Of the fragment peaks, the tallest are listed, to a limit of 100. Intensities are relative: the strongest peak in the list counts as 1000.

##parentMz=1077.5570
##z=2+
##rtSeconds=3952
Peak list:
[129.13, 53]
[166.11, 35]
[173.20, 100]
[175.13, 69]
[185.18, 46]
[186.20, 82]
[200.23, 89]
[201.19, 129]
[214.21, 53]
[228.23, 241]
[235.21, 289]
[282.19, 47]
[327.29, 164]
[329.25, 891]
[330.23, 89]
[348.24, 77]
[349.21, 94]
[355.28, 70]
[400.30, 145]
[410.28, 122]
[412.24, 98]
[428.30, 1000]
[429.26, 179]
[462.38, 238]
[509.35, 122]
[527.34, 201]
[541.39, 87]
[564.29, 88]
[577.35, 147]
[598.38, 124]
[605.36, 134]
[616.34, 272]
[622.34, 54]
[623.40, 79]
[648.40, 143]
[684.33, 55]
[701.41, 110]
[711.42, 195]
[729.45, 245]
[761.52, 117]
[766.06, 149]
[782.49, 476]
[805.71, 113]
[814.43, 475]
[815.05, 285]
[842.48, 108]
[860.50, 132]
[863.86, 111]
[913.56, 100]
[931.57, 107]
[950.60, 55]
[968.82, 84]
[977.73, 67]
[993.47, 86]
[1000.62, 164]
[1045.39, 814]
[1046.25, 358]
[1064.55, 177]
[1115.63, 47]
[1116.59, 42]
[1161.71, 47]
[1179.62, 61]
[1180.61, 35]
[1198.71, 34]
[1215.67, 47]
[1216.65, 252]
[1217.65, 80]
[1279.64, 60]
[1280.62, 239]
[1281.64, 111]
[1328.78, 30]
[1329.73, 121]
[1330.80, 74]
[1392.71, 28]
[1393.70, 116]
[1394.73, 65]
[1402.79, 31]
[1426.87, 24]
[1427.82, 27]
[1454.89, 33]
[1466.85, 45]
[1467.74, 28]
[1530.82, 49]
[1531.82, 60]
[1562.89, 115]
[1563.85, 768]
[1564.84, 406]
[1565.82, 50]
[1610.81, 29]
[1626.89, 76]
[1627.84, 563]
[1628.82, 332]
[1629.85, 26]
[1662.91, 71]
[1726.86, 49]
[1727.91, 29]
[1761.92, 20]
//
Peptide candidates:
1. TVQVVPHITDAIQEW[Oxidation]VM[Oxidation]R (prob. 75%)
2. something unlisted (prob. 25%)
Neutral mass: 2153.099 Da
Peak identities:
428.30 → b4
329.25 → b3
1627.84 → y13
814.43 → y13 2+
1628.82 → y13 iso1
1280.62 → y10
527.34 → b5
429.26 → b4 iso1
1064.55 → y8
766.06 → y12 2+
400.30 → a4
605.36 → y4-H2O
201.19 → b2
410.28 → b4-H2O
509.35 → b5-H2O
761.52 → b7
1393.70 → y11
1281.64 → y10 iso1
913.56 → y15 2+
173.20 → a2
993.47 → y7
623.40 → y4
175.13 → y1
977.73 → y16 2+
1394.73 → y11 iso1
1179.62 → y9
1531.82 → b14
1530.82 → y12
1726.86 → y14
1161.71 → b11
1180.61 → y9 iso1
1402.79 → b13
1610.81 → y13-NH3
1727.91 → y14 iso1

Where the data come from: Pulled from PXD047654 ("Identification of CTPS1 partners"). The origin of the sample is Homo sapiens. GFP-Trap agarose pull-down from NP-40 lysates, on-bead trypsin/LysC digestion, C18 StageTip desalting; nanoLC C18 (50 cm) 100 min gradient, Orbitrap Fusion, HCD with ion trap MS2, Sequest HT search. For digestion, trypsin was used. Instrument: Orbitrap Fusion, HCD. The fragment scans are low resolution (about ±0.5 m/z).